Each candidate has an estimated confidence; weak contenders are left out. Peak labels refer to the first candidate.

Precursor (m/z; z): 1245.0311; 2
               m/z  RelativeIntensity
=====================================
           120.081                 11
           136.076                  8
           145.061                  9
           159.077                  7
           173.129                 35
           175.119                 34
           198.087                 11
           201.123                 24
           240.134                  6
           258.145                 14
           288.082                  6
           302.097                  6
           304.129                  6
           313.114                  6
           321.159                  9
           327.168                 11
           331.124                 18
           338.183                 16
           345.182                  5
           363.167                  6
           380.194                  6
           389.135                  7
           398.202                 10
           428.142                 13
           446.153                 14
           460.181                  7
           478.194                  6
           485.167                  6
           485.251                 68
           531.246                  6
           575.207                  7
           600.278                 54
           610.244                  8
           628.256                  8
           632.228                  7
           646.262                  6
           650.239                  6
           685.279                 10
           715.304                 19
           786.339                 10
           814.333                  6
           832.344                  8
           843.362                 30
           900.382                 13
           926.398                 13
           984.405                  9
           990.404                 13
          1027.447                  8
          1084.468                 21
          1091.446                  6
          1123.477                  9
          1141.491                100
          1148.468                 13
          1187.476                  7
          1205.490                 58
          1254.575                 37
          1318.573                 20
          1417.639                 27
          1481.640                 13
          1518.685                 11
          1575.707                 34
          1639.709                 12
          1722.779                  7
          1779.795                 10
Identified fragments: y1+ at 175.12, y2+ at 338.18, y3+ at 485.25, y4+ at 600.28, y5+ at 715.30, y6+ at 786.34, y7+ at 843.36, y8+ at 990.40, y9+ at 1091.45, y10+ at 1148.47, y11+ at 1205.49, y12+ at 1318.57, y13+ at 1481.64, y15+ at 1639.71, b2+ at 201.12, b3+ at 258.15, b6+ at 531.25, b7+ at 646.26, y2-NH3+ at 321.16, y8-CH4SO+ at 926.40, y9-CH4SO+ at 1027.45, y10-CH4SO+ at 1084.47, y11-CH4SO+ at 1141.49, y11-H2O+ at 1187.48, y12-CH4SO+ at 1254.58, y13-CH4SO+ at 1417.64, y14-CH4SO+ at 1518.69, y15-CH4SO+ at 1575.71, y16-CH4SO+ at 1722.78, y17-CH4SO+ at 1779.80, b3-H2O+ at 240.13, b4-H2O+ at 327.17, b5-H2O+ at 398.20, b7-H2O+ at 628.26, b8-H2O+ at 685.28, b9-H2O+ at 832.34, a2+ at 173.13, int. GS at 145.06, int. SA at 159.08, int. DDG at 288.08, int. ADD at 302.10, int. GSAD at 331.12, int. GFGT at 363.17, immonium F at 120.08, immonium Y at 136.08
Proposed peptides:
  SLGSADDGFGTYIGGTM[Oxidation]GADDFYR (0.99)
PTMs: oxidation on M17 | Formula: C107H153N27O40S | Share of listed intensity explained: 85% | Bonds covered: 18 of 23 | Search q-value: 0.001 | Observed mass: 2488.048 Da | Cleavage: one end was not made by the enzyme | Stretches of unproven order: S1-L2, S4-D6, G8-F9, G10-T11

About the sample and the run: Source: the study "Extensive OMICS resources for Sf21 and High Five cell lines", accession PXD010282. Organisms in this study: Spodoptera frugiperda and Trichoplusia ni. Experimental condition: strain: Sf21; material: cells; extract: tryptic peptides, high pH reversed-phase prefractionated; method: MaxQuant Andromeda peak list, HCD FTMS. Digestion protease: trypsin. These are deconvoluted peaks, so an ion of higher charge, the precursor included, can appear at its 1+ m/z.